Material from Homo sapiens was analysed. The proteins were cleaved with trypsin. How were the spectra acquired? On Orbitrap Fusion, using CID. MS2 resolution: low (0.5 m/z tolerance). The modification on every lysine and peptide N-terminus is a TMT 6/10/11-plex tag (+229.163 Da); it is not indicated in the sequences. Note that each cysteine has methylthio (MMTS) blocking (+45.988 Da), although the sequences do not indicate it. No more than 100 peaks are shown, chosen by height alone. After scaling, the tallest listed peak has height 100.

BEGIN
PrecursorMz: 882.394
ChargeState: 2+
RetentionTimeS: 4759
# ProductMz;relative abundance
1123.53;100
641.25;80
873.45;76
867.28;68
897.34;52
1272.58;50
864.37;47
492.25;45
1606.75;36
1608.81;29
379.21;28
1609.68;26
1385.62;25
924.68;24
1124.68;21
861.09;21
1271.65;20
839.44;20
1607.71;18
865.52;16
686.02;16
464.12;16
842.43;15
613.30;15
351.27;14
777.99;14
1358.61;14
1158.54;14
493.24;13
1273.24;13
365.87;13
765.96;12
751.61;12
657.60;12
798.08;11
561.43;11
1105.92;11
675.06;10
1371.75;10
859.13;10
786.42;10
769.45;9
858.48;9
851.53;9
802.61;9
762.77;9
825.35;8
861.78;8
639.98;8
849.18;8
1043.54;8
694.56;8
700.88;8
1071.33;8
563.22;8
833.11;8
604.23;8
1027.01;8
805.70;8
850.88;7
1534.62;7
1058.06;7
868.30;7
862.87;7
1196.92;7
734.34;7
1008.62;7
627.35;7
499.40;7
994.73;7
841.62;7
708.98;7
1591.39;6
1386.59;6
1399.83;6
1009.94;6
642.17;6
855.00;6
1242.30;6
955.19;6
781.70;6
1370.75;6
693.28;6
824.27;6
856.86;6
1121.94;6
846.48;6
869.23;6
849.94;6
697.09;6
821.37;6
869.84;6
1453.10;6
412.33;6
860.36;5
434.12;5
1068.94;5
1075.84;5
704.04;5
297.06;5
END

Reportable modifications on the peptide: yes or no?
No, none.

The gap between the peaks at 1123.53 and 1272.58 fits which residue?
gap=149.05; residue=cysteine (C) with methylthio (MMTS) blocking; residue mass=149.00

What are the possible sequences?
CLCPEGFSLSSSGR [very strong]

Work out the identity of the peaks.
{"493.24": "y5", "897.34": "y9", "1123.53": "y11", "1272.58": "y12", "1385.62": "y13", "379.21": "b1", "492.25": "b2", "641.25": "b3", "867.28": "b5", "1071.33": "b7", "1158.54": "b8", "1271.65": "b9", "1358.61": "b10", "1008.62": "y10-H2O", "351.27": "a1", "464.12": "a2", "613.30": "a3", "839.44": "a5", "873.45": "parent-H2O 2+", "642.17": "b3 isotope", "868.30": "b5 isotope", "1124.68": "y11 isotope", "1386.59": "y13 isotope"}

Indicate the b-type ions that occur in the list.
b1, b2, b3, b5, b7, b8, b9 and b10.

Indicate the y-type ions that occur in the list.
y5, y9, y11, y12 and y13.